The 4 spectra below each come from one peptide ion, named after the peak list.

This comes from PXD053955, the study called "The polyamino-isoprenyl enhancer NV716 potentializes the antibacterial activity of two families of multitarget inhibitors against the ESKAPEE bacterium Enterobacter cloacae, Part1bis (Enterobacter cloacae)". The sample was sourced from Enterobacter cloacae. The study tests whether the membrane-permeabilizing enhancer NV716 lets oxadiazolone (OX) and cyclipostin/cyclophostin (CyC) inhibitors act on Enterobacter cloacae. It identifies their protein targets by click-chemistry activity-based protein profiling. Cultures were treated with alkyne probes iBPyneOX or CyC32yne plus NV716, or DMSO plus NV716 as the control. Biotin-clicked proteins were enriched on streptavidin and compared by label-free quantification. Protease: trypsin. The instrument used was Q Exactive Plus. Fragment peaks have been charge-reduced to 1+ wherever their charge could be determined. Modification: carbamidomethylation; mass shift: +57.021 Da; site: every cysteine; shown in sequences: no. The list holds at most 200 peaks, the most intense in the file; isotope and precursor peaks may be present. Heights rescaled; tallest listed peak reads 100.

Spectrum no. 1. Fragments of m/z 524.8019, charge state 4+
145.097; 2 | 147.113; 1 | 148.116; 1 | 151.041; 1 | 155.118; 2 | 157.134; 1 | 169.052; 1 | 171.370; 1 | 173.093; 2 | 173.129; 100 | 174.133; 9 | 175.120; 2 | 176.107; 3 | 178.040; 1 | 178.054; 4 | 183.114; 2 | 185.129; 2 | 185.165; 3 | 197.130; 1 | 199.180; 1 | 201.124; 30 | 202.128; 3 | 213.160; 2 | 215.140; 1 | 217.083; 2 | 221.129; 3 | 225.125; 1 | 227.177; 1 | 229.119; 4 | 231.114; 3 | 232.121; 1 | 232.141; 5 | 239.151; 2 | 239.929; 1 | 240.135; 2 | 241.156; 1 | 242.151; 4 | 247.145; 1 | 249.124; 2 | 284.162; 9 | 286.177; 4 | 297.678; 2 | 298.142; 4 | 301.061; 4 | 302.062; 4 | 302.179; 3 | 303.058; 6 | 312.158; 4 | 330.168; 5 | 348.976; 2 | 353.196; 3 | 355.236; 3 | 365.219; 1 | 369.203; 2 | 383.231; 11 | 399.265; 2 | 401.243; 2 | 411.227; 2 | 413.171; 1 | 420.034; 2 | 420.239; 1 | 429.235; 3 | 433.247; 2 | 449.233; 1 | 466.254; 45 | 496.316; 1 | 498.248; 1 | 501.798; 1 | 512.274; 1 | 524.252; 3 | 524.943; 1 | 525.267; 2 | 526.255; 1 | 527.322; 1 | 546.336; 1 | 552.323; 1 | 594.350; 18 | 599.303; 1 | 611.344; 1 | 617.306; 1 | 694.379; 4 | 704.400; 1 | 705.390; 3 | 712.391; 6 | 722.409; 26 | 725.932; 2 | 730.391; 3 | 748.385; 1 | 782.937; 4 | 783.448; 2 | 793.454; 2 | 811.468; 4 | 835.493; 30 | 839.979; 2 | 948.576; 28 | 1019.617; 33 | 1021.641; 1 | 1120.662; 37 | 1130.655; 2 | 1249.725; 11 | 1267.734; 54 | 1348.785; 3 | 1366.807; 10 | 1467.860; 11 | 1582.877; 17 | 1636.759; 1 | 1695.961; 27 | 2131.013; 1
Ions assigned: 175.120: y1+ +R, 232.141: y2+ +G, 369.203: y3+ +H, 466.254: y4+ +P, 594.350: y5+ +K, 297.678: y5++, 722.409: y6+ +Q, 835.493: y7+ +L, 948.576: y8+ +L, 1019.617: y9+ +A, 1120.662: y10+ +T, 1267.734: y11+ +F, 1366.807: y12+ +V, 1467.860: y13+ +T, 1582.877: y14+ +D, 1695.961: y15+ +L, 201.124: b2+ +SL, 401.243: b4+ +TV, 449.233: y4-NH3+, 353.196: y6-NH3++, 501.798: y9-NH3++, 552.323: y10-NH3++, 1249.725: y11-H2O+, 1348.785: y12-H2O+, 782.937: y14-H2O++, 839.979: y15-NH3++, 183.114: b2-H2O+, 284.162: b3-H2O+, 383.231: b4-H2O+, 496.316: b5-H2O+, 611.344: b6-H2O+, 712.391: b7-H2O+, 811.468: b8-H2O+, 173.129: a2+, 145.097: internal TA-CO, 157.134: internal AL-CO, 173.093: internal TA, 185.129: internal AL, 185.165: internal VL-CO, 197.130: internal LT-H2O, 199.180: internal LL-CO, 213.160: internal VL, 215.140: internal LT, 217.083: internal DT, 221.129: internal FT-CO, 227.177: internal LL, 229.119: internal LD, 231.114: internal FT-H2O, 242.151: internal LQ, 247.145: internal VF, 249.124: internal FT, 286.177: internal TAL, 312.158: internal LDT-H2O, 330.168: internal LDT, 355.236: internal LLQ, 399.265: internal TALL, 420.239: internal KPHG, 429.235: internal TVLD, 433.247: internal FTAL, 174.133: a2+ isotope, 202.128: b2+ isotope
Proposed peptide: SLTVLDTVFTALLQKPHGR
ID confidence: 99%
PTMs: none | Mass error: -0.2 ppm

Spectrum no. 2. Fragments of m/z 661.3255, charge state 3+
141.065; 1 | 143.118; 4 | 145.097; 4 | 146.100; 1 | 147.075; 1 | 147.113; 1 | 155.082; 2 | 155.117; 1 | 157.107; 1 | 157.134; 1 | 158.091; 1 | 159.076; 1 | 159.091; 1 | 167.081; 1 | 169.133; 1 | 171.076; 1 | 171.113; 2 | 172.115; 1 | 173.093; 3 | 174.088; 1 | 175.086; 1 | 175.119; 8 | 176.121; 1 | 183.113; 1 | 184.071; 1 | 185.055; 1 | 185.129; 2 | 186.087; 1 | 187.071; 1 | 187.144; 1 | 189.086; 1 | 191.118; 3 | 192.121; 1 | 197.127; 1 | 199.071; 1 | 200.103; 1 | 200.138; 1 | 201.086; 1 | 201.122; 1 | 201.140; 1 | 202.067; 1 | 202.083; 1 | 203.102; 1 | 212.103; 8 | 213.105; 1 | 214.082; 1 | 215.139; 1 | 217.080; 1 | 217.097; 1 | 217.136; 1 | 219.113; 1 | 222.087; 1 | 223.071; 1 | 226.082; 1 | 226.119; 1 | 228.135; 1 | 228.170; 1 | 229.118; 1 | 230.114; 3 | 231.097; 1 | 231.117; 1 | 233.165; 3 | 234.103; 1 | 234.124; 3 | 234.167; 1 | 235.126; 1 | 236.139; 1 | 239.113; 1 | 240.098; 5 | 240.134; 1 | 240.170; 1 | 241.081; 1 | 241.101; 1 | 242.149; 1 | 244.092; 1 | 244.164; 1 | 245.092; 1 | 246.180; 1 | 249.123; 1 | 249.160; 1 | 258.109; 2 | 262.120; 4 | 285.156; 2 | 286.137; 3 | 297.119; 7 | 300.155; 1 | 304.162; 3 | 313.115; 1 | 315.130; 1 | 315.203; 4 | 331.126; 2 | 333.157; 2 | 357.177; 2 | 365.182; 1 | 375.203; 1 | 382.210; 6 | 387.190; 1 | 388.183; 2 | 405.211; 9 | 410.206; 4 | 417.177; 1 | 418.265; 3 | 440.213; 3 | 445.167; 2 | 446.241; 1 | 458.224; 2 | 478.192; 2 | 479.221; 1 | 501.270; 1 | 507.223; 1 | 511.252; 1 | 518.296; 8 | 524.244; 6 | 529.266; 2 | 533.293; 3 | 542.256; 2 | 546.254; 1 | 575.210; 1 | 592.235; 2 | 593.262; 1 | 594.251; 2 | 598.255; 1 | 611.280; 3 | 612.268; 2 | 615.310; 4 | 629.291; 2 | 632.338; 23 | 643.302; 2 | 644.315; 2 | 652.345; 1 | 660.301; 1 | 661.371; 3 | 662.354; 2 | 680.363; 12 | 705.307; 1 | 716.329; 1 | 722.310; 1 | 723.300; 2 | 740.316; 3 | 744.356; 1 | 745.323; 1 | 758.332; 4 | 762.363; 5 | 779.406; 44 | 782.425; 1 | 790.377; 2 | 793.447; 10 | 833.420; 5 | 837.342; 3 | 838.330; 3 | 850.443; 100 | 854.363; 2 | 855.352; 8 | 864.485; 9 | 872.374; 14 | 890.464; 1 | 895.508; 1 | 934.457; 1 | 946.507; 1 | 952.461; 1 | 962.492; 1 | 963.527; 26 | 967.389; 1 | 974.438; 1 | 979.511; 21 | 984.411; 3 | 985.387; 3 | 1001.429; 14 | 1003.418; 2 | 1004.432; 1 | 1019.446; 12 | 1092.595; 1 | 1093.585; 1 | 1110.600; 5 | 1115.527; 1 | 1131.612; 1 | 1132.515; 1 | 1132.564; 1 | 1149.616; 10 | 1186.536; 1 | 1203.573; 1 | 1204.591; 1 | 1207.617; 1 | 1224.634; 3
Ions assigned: 175.119: y1+ +R, 304.162: y2+ +E, 405.211: y3+ +T, 518.296: y4+ +L, 632.338: y5+ +N, 779.406: y6+ +F, 850.443: y7+ +A, 963.527: y8+ +I, 1110.600: y9+ +F, 1224.634: y10+ +N, 258.109: b2+ +EQ, 315.130: b3+ +G, 542.256: b5+ +LN, 629.291: b6+ +S, 758.332: b7+ +E, 872.374: b8+ +N, 1019.446: b9+ +F, 1203.573: b11+ +IA, 157.107: y1-H2O+, 158.091: y1-NH3+, 388.183: y3-NH3+, 501.270: y4-NH3+, 615.310: y5-NH3+, 833.420: y7-NH3+, 946.507: y8-NH3+, 1092.595: y9-H2O+, 1207.617: y10-NH3+, 240.098: b2-H2O+, 241.081: b2-NH3+, 297.119: b3-H2O+, 410.206: b4-H2O+, 524.244: b5-H2O+, 611.280: b6-H2O+, 612.268: b6-NH3+, 740.316: b7-H2O+, 854.363: b8-H2O+, 855.352: b8-NH3+, 1001.429: b9-H2O+, 1186.536: b11-NH3+, 230.114: a2+, 143.118: internal GL-CO, 157.134: internal IA-CO, 171.113: internal GL, 174.088: internal NS-CO, 184.071: internal NS-H2O, 185.129: internal IA, 186.087: internal QG, 187.144: internal LT-CO, 191.118: internal AF-CO, 197.127: internal LT-H2O, 200.138: internal LN-CO, 202.083: internal NS, 203.102: internal TE-CO, 215.139: internal LT, 219.113: internal AF, 226.082: internal EN-H2O, 228.135: internal LN, 231.097: internal TE, 234.124: internal NF-CO, 244.092: internal EN, 262.120: internal NF, 285.156: internal GLN, 313.115: internal NSE-H2O, 331.126: internal NSE, 333.157: internal AFN, 375.203: internal NFI, 445.167: internal NSEN, 446.241: internal NFIA, 458.224: internal NLTE, 478.192: internal SENF, 172.115: internal GL isotope, 176.121: y1+ isotope, 192.121: internal AF-CO isotope, 201.140: internal LN-CO isotope, 231.117: a2+ isotope, 235.126: internal NF-CO isotope
Proposed peptide: EQGLNSENFIAFNLTER
ID confidence: 99%
PTMs: none | Mass error: +0.3 ppm

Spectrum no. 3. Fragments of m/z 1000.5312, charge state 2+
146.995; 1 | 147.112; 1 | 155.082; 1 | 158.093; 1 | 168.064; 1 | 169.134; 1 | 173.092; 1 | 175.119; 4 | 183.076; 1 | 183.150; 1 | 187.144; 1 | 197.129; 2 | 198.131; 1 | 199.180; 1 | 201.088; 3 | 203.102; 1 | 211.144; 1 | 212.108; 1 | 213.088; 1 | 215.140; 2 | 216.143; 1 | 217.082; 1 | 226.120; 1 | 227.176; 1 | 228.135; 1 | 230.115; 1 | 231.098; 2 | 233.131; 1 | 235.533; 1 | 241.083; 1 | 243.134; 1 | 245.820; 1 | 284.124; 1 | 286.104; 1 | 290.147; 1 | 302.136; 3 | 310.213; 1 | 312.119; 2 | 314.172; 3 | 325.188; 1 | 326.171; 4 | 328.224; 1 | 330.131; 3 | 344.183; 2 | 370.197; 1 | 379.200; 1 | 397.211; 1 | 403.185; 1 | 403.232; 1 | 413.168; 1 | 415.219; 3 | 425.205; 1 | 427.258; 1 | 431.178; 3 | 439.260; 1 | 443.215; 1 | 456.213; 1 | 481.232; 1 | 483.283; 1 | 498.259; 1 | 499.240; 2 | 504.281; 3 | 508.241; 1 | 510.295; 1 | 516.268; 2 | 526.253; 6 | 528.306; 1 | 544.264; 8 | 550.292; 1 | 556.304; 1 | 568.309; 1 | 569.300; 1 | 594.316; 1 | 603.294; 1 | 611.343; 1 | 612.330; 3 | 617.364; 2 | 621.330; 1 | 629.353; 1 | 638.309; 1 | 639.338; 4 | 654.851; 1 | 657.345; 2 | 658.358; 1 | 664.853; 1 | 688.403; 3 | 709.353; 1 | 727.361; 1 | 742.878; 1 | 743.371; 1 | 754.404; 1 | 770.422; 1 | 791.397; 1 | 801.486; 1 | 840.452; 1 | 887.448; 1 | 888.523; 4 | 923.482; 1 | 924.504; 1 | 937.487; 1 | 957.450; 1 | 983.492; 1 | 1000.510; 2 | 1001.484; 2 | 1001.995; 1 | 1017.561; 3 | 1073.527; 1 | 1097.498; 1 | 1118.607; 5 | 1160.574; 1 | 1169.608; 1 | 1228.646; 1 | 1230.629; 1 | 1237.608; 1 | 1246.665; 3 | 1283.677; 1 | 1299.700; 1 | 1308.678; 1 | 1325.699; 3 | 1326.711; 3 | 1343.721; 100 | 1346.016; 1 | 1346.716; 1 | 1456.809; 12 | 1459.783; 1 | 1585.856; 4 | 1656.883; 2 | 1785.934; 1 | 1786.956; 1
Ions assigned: 175.119: y1+ +R, 290.147: y2+ +D, 403.232: y3+ +I, 504.281: y4+ +T, 617.364: y5+ +L, 688.403: y6+ +A, 801.486: y7+ +L, 888.523: y8+ +S, 1017.561: y9+ +E, 1118.607: y10+ +T, 1246.665: y11+ +Q, 1343.721: y12+ +P, 1456.809: y13+ +L, 1585.856: y14+ +E, 1656.883: y15+ +A, 1785.934: y16+ +E, 215.140: b2+ +LT, 344.183: b3+ +E, 415.219: b4+ +A, 544.264: b5+ +E, 657.345: b6+ +L, 754.404: b7+ +P, 158.093: y1-NH3+, 1228.646: y11-H2O+, 1325.699: y12-H2O+, 197.129: b2-H2O+, 326.171: b3-H2O+, 397.211: b4-H2O+, 526.253: b5-H2O+, 639.338: b6-H2O+, 187.144: a2+, 516.268: a5+, 629.353: a6+, 173.092: internal EA-CO, 183.076: internal EA-H2O, 183.150: internal LP-CO, 201.088: internal EA, 203.102: internal TE-CO, 211.144: internal LP, 213.088: internal TE-H2O, 217.082: internal ES, 226.120: internal PQ, 230.115: internal QT, 231.098: internal TE, 243.134: internal EL, 284.124: internal TEA-H2O, 302.136: internal TEA, 310.213: internal LTI-H2O, 312.119: internal EAE-H2O, 314.172: internal AEL, 328.224: internal LTI, 330.131: internal EAE, 431.178: internal TEAE, 443.215: internal EAEL, 456.213: internal PQTE, 198.131: b2-H2O+ isotope, 216.143: b2+ isotope, 1326.711: y12-H2O+ isotope
Proposed peptide: LTEAELPQTESLALTIDR
ID confidence: 99%
PTMs: none | Mass error: +0.2 ppm

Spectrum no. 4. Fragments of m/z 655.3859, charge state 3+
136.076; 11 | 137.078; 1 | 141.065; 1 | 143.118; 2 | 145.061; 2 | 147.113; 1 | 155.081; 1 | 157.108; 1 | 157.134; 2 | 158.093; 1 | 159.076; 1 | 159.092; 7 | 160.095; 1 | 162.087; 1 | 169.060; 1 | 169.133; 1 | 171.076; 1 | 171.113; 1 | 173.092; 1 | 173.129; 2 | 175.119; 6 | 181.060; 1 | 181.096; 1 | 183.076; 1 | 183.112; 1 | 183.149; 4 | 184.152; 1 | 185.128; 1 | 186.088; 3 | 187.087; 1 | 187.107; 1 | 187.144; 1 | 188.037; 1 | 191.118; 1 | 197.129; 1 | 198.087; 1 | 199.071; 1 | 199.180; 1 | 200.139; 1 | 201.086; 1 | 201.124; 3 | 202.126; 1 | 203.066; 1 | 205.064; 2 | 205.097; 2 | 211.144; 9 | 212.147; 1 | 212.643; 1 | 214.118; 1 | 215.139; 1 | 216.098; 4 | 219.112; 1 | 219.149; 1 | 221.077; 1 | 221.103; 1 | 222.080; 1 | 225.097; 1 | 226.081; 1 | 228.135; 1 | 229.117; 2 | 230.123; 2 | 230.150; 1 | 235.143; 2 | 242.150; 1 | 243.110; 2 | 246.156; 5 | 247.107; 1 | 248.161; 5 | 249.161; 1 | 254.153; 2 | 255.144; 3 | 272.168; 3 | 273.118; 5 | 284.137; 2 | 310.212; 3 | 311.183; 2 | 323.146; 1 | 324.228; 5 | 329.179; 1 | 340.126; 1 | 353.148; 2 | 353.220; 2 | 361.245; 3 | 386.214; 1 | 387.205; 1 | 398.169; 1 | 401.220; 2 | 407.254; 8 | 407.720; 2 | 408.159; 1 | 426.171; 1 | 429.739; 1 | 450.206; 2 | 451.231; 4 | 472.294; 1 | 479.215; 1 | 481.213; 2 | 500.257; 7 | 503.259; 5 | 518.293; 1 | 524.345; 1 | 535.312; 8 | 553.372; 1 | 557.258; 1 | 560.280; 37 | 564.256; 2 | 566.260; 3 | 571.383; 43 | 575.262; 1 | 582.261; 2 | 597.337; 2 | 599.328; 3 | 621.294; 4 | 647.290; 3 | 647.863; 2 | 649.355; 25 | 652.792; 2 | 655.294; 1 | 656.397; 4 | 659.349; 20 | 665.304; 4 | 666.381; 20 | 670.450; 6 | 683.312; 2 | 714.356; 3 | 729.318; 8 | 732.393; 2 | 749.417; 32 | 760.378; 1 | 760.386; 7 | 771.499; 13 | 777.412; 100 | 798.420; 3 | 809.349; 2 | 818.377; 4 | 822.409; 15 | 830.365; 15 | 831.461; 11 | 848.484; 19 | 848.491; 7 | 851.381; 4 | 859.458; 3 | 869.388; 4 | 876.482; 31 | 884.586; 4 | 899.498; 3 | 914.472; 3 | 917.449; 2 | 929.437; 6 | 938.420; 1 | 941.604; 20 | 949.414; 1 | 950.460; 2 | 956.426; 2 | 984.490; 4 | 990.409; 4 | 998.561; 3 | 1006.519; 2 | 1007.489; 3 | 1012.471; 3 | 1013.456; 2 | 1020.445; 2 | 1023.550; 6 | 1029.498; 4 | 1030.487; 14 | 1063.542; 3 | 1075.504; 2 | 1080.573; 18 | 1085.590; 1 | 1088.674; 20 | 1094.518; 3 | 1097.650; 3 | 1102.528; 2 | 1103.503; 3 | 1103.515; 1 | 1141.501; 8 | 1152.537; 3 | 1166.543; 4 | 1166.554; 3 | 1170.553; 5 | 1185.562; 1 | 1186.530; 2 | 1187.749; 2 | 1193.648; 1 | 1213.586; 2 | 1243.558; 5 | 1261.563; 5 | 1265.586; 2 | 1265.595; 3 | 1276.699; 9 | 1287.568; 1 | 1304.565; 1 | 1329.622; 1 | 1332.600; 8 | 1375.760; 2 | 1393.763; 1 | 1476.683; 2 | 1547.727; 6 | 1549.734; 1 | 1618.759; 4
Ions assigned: 147.113: y1+ +K, 248.161: y2+ +T, 361.245: y3+ +I, 571.383: y5+ +PL, 670.450: y6+ +V, 771.499: y7+ +T, 884.586: y8+ +L, 941.604: y9+ +G, 1088.674: y10+ +F, 1187.749: y11+ +V, 407.254: b3+ +RLH, 535.312: b4+ +Q, 649.355: b5+ +N, 777.412: b6+ +Q, 876.482: b7+ +V, 1023.550: b8+ +F, 1080.573: b9+ +G, 1193.648: b10+ +L, 597.337: b10++, 1393.763: b12+ +TV, 230.150: y2-H2O+, 553.372: y5-H2O+, 760.386: b6-NH3+, 859.458: b7-NH3+, 429.739: b7-H2O++, 1006.519: b8-NH3+, 1063.542: b9-NH3+, 1276.699: b11-H2O+, 1375.760: b12-H2O+, 749.417: a6+, 848.484: a7+, 143.118: internal GL-CO, 169.133: internal VP-CO, 171.113: internal GL, 173.129: internal TV-CO, 183.112: internal TV-H2O, 183.149: internal PL-CO, 187.144: internal LT-CO, 197.129: internal VP, 200.139: internal QV-CO, 201.124: internal TV, 205.097: internal FG, 211.144: internal PL, 215.139: internal LT, 228.135: internal QV, 243.110: internal QN, 310.212: internal VPL, 324.228: internal PLI, 184.152: internal PL-CO isotope, 202.126: internal TV isotope, 212.147: internal PL isotope
Proposed peptide: RLHQNQVFGLTVPLITK
ID confidence: 99%
PTMs: none | Mass error: -0.4 ppm